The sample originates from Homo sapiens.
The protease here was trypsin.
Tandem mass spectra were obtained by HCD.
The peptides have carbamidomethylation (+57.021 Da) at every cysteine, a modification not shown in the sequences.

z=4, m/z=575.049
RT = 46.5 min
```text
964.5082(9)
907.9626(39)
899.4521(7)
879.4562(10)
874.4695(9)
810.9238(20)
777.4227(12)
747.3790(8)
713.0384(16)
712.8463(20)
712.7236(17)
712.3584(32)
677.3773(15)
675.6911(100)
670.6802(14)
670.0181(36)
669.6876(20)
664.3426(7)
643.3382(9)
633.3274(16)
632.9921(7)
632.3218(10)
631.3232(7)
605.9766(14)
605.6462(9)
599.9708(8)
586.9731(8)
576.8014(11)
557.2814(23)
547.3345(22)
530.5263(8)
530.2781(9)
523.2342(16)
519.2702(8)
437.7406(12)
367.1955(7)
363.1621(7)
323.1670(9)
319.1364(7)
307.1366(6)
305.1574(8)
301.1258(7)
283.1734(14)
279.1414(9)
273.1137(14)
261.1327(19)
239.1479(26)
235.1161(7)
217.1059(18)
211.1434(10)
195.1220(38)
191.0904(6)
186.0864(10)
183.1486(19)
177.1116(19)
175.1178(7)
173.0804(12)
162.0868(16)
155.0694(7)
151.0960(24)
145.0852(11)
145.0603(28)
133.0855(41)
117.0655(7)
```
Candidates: {"SGQPLGHSFRLENPTEFRPK": 0.90}
Mods: none
Formula: C102H157N31O30
Monoisotopic mass: 2296.1713 Da
Intensity explained: 34%
Protein: Serine/threonine-protein kinase ULK4 (ULK4, Q96C45)
Protein positions: 328-347
Measured neutral mass: 2296.167 Da
Order taken from the database: S1-G2, S8-N13, T15-E16, F17-K20
Interpreted peaks:
```text
964.5082(9) y_16++
907.9626(39) y_15++
899.4521(7) y_15-NH3++
879.4562(10) y_14++
874.4695(9) y_7
810.9238(20) y_13++
777.4227(12) y_6
747.3790(8) unassigned
713.0384(16) unassigned
712.8463(20) unassigned
712.7236(17) unassigned
712.3584(32) b_13++
677.3773(15) unassigned
675.6911(100) y_17+++
670.6802(14) unassigned
670.0181(36) unassigned
669.6876(20) unassigned
664.3426(7) unassigned
643.3382(9) y_16+++
633.3274(16) unassigned
632.9921(7) unassigned
632.3218(10) unassigned
631.3232(7) unassigned
605.9766(14) y_15+++ M+1
605.6462(9) y_15+++
599.9708(8) unassigned
586.9731(8) unassigned
576.8014(11) unassigned
557.2814(23) unassigned
547.3345(22) y_4
530.5263(8) unassigned
530.2781(9) unassigned
523.2342(16) unassigned
519.2702(8) unassigned
437.7406(12) y_7++
367.1955(7) unassigned
363.1621(7) unassigned
323.1670(9) unassigned
319.1364(7) unassigned
307.1366(6) unassigned
305.1574(8) unassigned
301.1258(7) unassigned
283.1734(14) unassigned
279.1414(9) unassigned
273.1137(14) unassigned
261.1327(19) unassigned
239.1479(26) unassigned
235.1161(7) unassigned
217.1059(18) unassigned
211.1434(10) unassigned
195.1220(38) unassigned
191.0904(6) unassigned
186.0864(10) unassigned
183.1486(19) unassigned
177.1116(19) unassigned
175.1178(7) unassigned
173.0804(12) unassigned
162.0868(16) unassigned
155.0694(7) unassigned
151.0960(24) unassigned
145.0852(11) unassigned
145.0603(28) b_2
133.0855(41) unassigned
117.0655(7) a_2
```